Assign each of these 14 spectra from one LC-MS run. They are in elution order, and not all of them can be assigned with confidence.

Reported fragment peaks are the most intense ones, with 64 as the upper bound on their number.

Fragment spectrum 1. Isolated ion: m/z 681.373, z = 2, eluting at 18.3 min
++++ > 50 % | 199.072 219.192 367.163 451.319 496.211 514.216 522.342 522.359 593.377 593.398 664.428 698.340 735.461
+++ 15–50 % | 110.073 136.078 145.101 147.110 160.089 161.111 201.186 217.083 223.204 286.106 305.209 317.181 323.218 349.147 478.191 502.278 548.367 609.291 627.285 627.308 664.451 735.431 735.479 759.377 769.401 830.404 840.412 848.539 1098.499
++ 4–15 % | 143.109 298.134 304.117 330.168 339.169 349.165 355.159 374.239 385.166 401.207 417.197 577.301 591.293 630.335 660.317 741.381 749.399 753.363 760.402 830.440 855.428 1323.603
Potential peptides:
#1 (itraq8)-EGYDAAK(itraq8)	doubtful, 20%
#2 (itraq8)-FSDDAAK(itraq8)	doubtful, 10%
#3 none of these	leaning, 70%
The fragments do not clearly separate these candidates.
Annotated peaks (best match): y1 at 451.319, y2 at 522.359, y3 at 593.398, immonium Y at 136.078, b5 at 840.412

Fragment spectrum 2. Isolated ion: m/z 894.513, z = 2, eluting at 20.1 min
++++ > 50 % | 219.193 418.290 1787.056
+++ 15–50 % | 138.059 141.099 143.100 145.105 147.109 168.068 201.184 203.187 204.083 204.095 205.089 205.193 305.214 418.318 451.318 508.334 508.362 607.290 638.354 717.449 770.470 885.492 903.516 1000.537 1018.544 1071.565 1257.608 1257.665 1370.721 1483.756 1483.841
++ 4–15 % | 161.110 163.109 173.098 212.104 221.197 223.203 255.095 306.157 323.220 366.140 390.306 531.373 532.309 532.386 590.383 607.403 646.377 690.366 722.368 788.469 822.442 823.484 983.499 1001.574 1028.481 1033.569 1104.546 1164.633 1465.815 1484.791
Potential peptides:
#1 (itraq8)-LIGEAN(deam)DYVGK(itraq8)	fairly confident, 90%
Annotated peaks: b1 at 418.290, y10 at 1370.721, y5 at 885.492, y2 at 508.334, y7 at 1071.565, y4 at 770.470, intact tag at 305.214, b7 at 1018.544, y1 at 451.318, y9 at 1257.608, b6 at 903.516, y6 at 1000.537, b4 at 717.449, b2 at 531.373, a1 at 390.306, y3-NH3 at 590.383, y3 at 607.403, y6-NH3 at 983.499, b5 at 788.469

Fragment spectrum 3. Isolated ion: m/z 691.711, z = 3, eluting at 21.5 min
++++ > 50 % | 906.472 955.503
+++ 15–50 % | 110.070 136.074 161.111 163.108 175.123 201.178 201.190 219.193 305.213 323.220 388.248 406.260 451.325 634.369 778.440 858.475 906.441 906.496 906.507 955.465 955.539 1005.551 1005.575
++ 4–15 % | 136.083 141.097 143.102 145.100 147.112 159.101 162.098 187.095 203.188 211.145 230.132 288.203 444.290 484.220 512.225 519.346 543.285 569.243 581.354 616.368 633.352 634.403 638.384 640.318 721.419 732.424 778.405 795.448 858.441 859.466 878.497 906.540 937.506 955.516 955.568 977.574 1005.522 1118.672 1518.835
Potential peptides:
#1 (itraq8)-TLN(deam)SGQVIPGYGHGVLR	confident, 98%
Annotated peaks: b6 at 906.472, b3 at 634.369, b7 at 1005.551, b1 at 406.260, intact tag at 305.213, b5 at 778.440, immonium H at 110.070, immonium Y at 136.074, y9 at 955.516, b2 at 519.346, y8 at 858.441, internal PGYGHG at 569.243, y5 at 581.354, y4 at 444.290, y2 at 288.203, y6 at 638.384, b3-H2O at 616.368, internal PGYGH at 512.225

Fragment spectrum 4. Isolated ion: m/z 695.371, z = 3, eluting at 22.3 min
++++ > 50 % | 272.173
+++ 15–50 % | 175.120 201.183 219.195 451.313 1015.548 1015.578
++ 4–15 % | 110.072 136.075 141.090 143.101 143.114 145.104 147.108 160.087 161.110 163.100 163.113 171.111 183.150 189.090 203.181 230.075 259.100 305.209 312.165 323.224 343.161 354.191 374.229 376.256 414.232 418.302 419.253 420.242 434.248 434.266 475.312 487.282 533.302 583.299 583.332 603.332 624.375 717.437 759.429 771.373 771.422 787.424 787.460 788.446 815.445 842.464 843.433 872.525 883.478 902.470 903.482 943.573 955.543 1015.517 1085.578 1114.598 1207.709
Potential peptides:
#1 ISGRPLYLDVQATSPVDPR	leaning, 65%
#2 none of these	doubtful, 35%
Annotated peaks: y2 at 272.173, b9 at 1015.548, y1 at 175.120, immonium Y at 136.075, b6 at 624.375, b7 at 787.460, internal DVQ at 343.161, y14²⁺ at 787.424

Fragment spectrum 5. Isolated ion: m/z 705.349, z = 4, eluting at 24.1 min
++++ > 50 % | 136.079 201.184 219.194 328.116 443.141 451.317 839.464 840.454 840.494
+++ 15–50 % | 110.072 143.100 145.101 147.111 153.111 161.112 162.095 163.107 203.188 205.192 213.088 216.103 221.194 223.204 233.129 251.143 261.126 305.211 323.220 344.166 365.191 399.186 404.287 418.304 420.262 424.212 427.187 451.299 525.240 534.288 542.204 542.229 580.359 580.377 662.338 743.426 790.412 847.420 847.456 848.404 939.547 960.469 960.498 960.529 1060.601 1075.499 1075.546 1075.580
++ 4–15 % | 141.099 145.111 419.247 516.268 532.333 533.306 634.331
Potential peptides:
#1 (itraq8)-NN(deam)QQGIDPDDVYSQVPYEK(itraq8)	tentative, 50%
#2 (itraq8)-N(deam)NQQGIDPDDVYSQVPYEK(itraq8)	tentative, 40%
#3 (itraq8)-NNQ(deam)QGIDPDDVYSQVPYEK(itraq8)	doubtful, 10%
Same sequence; the site is what is uncertain.
Annotated peaks (best match): internal DPD at 328.116, immonium Y at 136.079, y1 at 451.317, internal DPDD at 443.141, intact tag at 305.211, b5 at 847.420, b3 at 662.338, y2 at 580.359, b2 at 534.288, b4 at 790.412, y3 at 743.426, y5 at 939.547, b7 at 1075.546, b6 at 960.498, b2-H2O at 516.268

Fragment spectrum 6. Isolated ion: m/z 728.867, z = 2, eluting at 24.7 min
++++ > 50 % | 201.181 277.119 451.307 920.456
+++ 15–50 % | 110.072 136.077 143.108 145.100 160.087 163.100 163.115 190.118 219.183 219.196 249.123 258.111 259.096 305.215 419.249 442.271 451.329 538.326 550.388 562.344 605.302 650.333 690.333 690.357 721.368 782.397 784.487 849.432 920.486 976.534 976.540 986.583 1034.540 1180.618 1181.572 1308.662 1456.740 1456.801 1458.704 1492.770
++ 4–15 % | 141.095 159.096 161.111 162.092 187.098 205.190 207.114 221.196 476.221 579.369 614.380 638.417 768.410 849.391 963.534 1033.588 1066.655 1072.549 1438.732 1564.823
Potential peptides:
#1 FEFIAQAPNYTR	confident, 99%
Annotated peaks: y8 at 920.456, b2 at 277.119, parent at 1456.740, b10 at 1181.572, y6 at 721.368, y10 at 1180.618, a2 at 249.123, y5 at 650.333, immonium Y at 136.077, y7 at 849.432

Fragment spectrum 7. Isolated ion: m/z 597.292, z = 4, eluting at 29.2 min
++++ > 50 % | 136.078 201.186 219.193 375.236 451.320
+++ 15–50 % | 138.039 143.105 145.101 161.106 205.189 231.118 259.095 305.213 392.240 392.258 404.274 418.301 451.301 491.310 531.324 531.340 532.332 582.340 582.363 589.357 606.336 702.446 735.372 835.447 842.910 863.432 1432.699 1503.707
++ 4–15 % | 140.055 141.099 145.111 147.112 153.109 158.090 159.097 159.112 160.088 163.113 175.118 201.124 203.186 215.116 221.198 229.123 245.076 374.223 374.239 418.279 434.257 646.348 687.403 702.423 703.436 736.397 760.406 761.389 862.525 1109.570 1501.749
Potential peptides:
#1 (itraq8)-SVDEQFTALDTNN(deam)DGVLSR	tentative, 45%
#2 (itraq8)-SVDEQFTALDTNNDGVLSR isolated at M+1	doubtful, 35%
#3 (itraq8)-SVDEQFTALDTN(deam)NDGVLSR	doubtful, 15%
Annotated peaks (best match): y3 at 375.236, b3 at 606.336, b5 at 863.432, intact tag at 305.213, b1 at 392.240, y5 at 531.324, b2 at 491.310, b4 at 735.372, y6 at 646.348, y1 at 175.118, y7 at 761.389, y1-NH3 at 158.090

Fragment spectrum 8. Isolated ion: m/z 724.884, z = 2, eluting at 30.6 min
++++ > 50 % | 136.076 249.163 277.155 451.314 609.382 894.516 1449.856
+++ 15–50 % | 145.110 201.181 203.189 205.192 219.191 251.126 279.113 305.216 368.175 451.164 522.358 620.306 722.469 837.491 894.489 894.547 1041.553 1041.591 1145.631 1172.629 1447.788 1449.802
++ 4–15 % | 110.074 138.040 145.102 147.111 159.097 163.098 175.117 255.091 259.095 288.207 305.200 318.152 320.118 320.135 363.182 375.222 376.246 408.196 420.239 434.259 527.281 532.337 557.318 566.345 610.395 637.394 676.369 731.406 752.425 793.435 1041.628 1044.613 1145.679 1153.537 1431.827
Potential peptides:
#1 YLMFGDISAK(itraq8)	confident, 99%
Annotated peaks: b2 at 277.155, y3 at 609.382, a2 at 249.163, immonium Y at 136.076, y1 at 451.314, y6 at 894.516, y2 at 522.358, y7 at 1041.591, y4 at 722.469, y5 at 837.491, y8 at 1172.629, internal MFGD at 451.164, b3 at 408.196

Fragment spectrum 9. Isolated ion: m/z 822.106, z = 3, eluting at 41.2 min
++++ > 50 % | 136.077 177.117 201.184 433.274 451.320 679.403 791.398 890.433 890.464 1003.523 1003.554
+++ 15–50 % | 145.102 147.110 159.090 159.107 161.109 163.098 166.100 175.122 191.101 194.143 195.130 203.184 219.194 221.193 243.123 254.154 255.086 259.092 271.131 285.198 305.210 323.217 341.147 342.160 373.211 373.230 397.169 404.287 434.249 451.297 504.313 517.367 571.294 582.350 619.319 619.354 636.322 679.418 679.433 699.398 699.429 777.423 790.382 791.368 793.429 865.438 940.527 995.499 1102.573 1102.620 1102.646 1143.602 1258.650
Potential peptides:
#1 (itraq8)-QAN(deam)GDVLVFTSSFNPMK(itraq8)	fairly confident, 95%
Annotated peaks: b7 at 1003.523, y1 at 451.320, b6 at 890.464, b5 at 791.398, b1 at 433.274, y5 at 940.527, y3 at 679.418, b8 at 1102.620, y2 at 582.350, b2 at 504.313

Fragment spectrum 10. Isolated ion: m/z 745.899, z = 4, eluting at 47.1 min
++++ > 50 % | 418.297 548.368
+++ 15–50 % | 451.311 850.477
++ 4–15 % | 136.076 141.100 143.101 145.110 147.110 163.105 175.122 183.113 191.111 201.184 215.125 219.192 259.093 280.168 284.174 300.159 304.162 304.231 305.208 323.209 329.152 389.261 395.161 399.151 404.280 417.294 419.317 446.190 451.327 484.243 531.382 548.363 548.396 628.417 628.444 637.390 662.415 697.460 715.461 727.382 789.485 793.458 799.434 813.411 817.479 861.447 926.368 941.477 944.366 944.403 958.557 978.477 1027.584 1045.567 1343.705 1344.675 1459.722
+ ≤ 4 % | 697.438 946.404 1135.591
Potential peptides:
#1 (itraq8)-LPLSADGSNSDVVTALDGLGMNPK(itraq8) isolated at M+1	tentative, 60%
#2 (itraq8)-LPLSADGSN(deam)SDVVTALDGLGMNPK(itraq8)	doubtful, 30%
Deamidation and a 13C precursor both add about 1 Da.
Annotated peaks (best match): b1 at 418.297, y2 at 548.368, y1 at 451.311, y5 at 850.477, y3 at 662.415, b3 at 628.444, b4 at 715.461, internal PLSAD at 484.243, b8-H2O at 1027.584, y4 at 793.458, b11-NH3 at 1344.675, b7 at 958.557, b4-H2O at 697.460, b8 at 1045.567, y8 at 1135.591

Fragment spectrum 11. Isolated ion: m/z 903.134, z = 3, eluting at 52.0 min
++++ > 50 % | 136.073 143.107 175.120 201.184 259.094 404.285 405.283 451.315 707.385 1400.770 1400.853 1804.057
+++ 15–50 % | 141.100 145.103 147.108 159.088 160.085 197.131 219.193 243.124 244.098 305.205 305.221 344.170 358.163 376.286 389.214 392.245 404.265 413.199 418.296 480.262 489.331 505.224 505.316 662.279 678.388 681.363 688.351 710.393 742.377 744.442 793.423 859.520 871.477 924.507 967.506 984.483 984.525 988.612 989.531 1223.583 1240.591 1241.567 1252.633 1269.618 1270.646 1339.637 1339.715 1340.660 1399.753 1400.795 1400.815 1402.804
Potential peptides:
#1 (itraq8)-SLSDYNLN(deam)GVVGFNEDVVSFAR	fairly confident, 85%
#2 none of these	doubtful, 15%
Annotated peaks: b4 at 707.385, y1 at 175.120, immonium Y at 136.073, y6 at 678.388, y11 at 1240.591, y4 at 480.262, b1 at 392.245, y7 at 793.423, b6 at 984.483, b9 at 1269.618, y11-NH3 at 1223.583

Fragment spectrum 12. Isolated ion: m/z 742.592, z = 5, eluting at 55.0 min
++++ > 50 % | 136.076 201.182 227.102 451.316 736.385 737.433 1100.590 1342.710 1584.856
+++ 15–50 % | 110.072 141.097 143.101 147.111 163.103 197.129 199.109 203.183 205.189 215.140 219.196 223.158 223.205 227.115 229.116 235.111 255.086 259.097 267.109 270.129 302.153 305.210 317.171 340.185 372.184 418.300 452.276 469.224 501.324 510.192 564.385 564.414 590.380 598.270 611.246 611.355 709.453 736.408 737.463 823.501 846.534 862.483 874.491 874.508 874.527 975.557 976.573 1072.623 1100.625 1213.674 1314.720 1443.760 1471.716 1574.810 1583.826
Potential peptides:
#1 (itraq8)-LTAFHPEIEELLYSSVENEEHIC(cam)VLK(itraq8) isolated at M+1	fairly confident, 85%
#2 (itraq8)-LTAFHPEIEELLYSSVEN(deam)EEHIC(cam)VLK(itraq8)	doubtful, 5%
Deamidation and a 13C precursor both add about 1 Da.
Annotated peaks (best match): y1 at 451.316, immonium Y at 136.076, b10²⁺ at 736.385, b9 at 1342.710, b7 at 1100.590, b11 at 1584.856, immonium H at 110.072, b4 at 737.463, b8 at 1213.674, internal PEI at 340.185, intact tag at 305.210, b3 at 590.380, b1 at 418.300, y4 at 823.501, b5 at 874.508, y10 at 1574.810, internal NEEH at 510.192, a4 at 709.453, b2-H2O at 501.324, y8-NH3 at 1314.720, internal PEIEE at 598.270

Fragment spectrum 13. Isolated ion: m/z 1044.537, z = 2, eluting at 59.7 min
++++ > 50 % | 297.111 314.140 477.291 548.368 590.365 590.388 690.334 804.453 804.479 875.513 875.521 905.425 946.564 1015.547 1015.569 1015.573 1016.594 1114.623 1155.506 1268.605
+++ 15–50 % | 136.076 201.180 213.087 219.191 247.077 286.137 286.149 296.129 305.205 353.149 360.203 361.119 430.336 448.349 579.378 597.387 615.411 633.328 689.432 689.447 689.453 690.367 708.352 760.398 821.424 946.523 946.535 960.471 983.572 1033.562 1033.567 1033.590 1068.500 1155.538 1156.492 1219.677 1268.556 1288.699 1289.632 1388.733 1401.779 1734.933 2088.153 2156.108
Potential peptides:
#1 (itraq8)-TALVDAASVSSLM(ox)TTTEA	fairly confident, 85%
#2 none of these	doubtful, 15%
Annotated peaks: b5 at 804.479, b9-H2O at 1114.623, b8-H2O at 1015.573, b6 at 875.513, b2 at 477.291, b3 at 590.388, b7 at 946.564, b12-H2O at 1401.779, b10 at 1219.677, b8 at 1033.590, b4 at 689.447, b11-H2O at 1288.699

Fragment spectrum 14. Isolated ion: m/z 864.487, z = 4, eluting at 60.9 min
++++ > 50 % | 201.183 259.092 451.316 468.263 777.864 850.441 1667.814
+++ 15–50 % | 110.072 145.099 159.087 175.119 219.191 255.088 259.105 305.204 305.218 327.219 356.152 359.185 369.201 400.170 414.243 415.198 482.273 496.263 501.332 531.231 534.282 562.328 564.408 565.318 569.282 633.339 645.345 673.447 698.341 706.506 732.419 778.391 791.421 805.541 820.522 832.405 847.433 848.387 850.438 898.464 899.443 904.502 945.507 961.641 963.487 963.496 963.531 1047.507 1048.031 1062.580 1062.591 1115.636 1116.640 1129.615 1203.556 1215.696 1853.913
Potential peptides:
#1 (itraq8)-YGTSHLVFN(deam)DDIQGTASVVLAGVVAALK(itraq8)	leaning, 70%
#2 (itraq8)-YGTSHLVFNDDIQGTASVVLAGVVAALK(itraq8) isolated at M+1	doubtful, 15%
#3 none of these	doubtful, 15%
Deamidation and a 13C precursor both add about 1 Da.
Annotated peaks (best match): y1 at 451.316, b11²⁺ at 777.864, b12 at 1667.814, y2 at 564.408, y5 at 805.541, b5 at 850.438, y7 at 961.641, b17-H2O²⁺ at 1047.507, immonium H at 110.072, b6 at 963.531, b6-H2O at 945.507, b7 at 1062.591, b6²⁺ at 482.273

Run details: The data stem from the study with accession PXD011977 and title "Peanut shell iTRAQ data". Sample from Arachis hypogaea. Proteins were subjected to digestion with trypsin. The experiment used TripleTOF 5600 as its mass spectrometer.